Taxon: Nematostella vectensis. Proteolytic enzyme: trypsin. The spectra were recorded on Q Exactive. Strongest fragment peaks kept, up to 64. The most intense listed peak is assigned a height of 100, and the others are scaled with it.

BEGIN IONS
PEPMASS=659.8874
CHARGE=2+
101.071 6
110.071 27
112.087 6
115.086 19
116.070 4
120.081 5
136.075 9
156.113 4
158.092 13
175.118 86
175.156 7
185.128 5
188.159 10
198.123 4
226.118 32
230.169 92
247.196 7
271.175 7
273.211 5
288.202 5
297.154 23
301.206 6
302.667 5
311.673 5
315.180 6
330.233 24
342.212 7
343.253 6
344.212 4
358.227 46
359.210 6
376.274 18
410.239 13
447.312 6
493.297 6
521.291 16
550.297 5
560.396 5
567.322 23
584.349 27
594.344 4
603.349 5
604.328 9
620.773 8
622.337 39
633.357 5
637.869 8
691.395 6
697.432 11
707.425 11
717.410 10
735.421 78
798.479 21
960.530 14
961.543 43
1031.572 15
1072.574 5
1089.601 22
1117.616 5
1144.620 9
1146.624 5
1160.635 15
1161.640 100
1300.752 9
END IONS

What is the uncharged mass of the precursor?
Mass (neutral) 1317.760 Da, computed as (m/z − 1.00728) × 2.

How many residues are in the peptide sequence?
9 residues long.

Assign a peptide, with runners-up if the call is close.
1. (tmt)-QYTLPQAIR: 0.99

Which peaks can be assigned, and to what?
imm. Q = 101.071; imm. R-NH3 = 112.087; imm. Y = 136.075; y1-NH3 = 158.092; y1 = 175.118; internal AI = 185.128; internal PQ-CO = 198.123; internal PQ = 226.118; tag ion = 230.169; y2-NH3 = 271.175; y2 = 288.202; internal PQA = 297.154; a1 = 330.233; y3-NH3 = 342.212; b1 = 358.227; internal LPQA = 410.239; a2 = 493.297; b2 = 521.291; y5-NH3 = 567.322; y5 = 584.349; a3 = 594.344; b3-H2O = 604.328; b3 = 622.337; y6 = 697.432; a4 = 707.425; b4-H2O = 717.410; b4 = 735.421; y7 = 798.479; b6 = 960.530; y8 = 961.543; b7 = 1031.572

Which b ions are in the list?
b1, b2, b3, b4, b6 and b7.

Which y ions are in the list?
y1, y2, y5, y6, y7 and y8.

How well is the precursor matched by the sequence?
Calculation gives m/z 659.8877, hence an error of -0.4 ppm.

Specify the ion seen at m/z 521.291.
Identity of m/z 521.291: b2 - the first 2 residues (QY), charge 1+.